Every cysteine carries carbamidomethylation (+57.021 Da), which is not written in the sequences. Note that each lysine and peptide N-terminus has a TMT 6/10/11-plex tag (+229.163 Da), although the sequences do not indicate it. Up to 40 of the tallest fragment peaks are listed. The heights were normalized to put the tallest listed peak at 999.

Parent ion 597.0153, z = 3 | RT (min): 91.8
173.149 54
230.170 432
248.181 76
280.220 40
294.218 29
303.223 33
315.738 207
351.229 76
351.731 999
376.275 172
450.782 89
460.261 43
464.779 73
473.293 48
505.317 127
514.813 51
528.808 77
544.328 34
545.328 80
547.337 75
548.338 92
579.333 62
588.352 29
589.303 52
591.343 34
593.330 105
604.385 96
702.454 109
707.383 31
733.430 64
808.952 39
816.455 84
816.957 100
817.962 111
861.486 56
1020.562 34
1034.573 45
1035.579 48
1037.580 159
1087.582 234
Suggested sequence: KDPEQEVEK, probability 99%
Mods: only the fixed ones; Molecular formula: C70[13C]12H136N15[15N]3O25; Cleavages seen: 7 of 8; Species: Homo sapiens; Observed mass: 1788.024 Da; Residues the ladder does not order: P3-E4
Identified fragments:
mz,ion
230.170,intact tag
294.218,b1²⁺
351.731,b2²⁺
376.275,y1
464.779,b4²⁺
505.317,y2
528.808,b5²⁺
591.343,prec-NH3³⁺
593.330,b6²⁺
604.385,y3
702.454,b2
707.383,b8²⁺
733.430,y4
861.486,y5
1087.582,y7

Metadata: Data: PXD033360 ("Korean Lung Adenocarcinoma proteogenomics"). The sample is from Homo sapiens. Sample details: material: lung tissue; clinical group: never-smoker lung adenocarcinoma without EGFR or ALK alteration; extract: tryptic peptides, high-pH reversed-phase fraction, global proteome; fraction: 5. Proteins were digested with trypsin. Run on Q Exactive, fragmented with HCD.